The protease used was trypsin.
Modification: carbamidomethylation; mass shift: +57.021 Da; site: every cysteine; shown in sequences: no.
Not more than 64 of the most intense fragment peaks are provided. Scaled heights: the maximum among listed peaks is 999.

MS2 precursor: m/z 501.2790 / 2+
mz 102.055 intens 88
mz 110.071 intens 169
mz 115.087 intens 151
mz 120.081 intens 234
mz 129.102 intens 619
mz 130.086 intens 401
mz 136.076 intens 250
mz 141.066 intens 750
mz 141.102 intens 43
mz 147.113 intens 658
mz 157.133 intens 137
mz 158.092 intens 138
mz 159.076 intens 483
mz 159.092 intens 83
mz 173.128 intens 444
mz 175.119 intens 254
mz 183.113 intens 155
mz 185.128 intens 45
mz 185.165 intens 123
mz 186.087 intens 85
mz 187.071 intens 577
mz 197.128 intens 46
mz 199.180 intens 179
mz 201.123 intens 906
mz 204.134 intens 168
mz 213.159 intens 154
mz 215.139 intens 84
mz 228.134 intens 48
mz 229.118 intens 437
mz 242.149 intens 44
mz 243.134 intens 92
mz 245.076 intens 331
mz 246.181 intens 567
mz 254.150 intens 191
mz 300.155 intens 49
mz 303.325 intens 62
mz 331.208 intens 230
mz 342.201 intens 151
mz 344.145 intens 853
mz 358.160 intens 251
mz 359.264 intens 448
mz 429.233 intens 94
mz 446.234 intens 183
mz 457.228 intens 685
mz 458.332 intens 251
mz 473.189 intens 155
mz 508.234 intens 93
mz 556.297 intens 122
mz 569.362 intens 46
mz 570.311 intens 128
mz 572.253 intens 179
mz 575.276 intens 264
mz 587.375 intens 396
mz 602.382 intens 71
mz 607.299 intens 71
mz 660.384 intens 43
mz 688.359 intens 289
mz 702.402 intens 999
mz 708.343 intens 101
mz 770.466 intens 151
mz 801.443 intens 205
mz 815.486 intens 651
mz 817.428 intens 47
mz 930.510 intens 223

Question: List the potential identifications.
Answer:
1. ADLDEVIVK, probability 99%

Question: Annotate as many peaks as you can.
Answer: 102.055 E immonium; 129.102 y1-H2O; 130.086 y1-NH3; 147.113 y1; 159.076 a2; 187.071 b2; 246.181 y2; 300.155 b3; 342.201 internal EVI; 344.145 internal DLD; 358.160 internal LDE; 359.264 y3; 457.228 internal LDEV; 458.332 y4; 473.189 internal DLDE; 569.362 y5-H2O; 587.375 y5; 702.402 y6; 815.486 y7; 930.510 y8

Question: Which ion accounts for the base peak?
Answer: m/z 702.402 corresponds to y6, i.e. the last 6 residues (DEVIVK), charge 1+.

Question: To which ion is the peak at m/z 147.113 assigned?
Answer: You are looking at y1 at m/z 147.113, which corresponds to the last residue (K), charge 1+.